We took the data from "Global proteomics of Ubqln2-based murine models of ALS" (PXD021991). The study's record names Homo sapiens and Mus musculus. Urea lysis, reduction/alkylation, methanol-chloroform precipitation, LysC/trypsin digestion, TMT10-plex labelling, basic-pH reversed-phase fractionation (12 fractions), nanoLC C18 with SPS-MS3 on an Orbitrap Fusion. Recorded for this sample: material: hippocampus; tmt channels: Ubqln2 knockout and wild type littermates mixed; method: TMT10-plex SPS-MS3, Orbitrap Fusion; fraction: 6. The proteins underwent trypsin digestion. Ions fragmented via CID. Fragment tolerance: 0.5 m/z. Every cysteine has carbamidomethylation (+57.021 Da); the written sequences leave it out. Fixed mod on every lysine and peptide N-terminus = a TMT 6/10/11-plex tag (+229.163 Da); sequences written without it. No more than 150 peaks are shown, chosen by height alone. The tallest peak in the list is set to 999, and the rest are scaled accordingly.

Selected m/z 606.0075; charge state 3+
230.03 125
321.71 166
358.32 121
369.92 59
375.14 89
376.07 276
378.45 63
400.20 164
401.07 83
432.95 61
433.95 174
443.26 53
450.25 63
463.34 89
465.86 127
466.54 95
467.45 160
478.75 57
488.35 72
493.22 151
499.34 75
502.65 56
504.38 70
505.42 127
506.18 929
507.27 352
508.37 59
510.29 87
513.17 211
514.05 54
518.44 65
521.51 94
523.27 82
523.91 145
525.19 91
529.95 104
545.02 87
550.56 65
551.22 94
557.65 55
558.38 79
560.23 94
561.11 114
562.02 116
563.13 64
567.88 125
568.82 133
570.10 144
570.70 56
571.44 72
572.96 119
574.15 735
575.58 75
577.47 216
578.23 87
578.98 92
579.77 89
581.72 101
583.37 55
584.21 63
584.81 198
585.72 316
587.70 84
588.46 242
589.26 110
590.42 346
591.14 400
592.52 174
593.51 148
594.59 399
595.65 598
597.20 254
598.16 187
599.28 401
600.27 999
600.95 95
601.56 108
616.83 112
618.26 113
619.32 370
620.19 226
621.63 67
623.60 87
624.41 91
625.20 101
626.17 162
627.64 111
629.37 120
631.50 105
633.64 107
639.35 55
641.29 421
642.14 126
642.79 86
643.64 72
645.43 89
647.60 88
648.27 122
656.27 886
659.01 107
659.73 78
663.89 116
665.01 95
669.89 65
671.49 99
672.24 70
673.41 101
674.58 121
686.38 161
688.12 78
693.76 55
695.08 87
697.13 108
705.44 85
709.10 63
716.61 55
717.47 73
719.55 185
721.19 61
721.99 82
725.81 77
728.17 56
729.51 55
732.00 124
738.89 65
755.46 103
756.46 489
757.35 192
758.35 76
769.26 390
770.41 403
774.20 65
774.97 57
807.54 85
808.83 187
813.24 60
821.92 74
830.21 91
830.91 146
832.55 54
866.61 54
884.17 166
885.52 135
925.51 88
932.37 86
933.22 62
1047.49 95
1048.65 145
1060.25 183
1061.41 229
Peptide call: AVLQQYQHLPSFR (prob. 99%)
Mods: only the fixed ones
Mass error: +0.7 ppm
Intensity explained: 30%
Cleavages seen: 8 of 12
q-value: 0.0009
Order not shown by the fragments: A1-V2, P10-R13
Explained peaks: 506.18 y4, 619.32 y5, 756.46 y6, 1047.49 y8, 588.46 y9 2+, 400.20 b2, 513.17 b3, 641.29 b4, 769.26 b5, 932.37 b6, 599.28 b8 2+, 656.27 b9 2+, 590.42 b8-H2O 2+, 600.27 parent-H2O 3+, 507.27 y4 iso1, 514.05 b3 iso1, 642.14 b4 iso1, 757.35 y6 iso1, 933.22 b6 iso1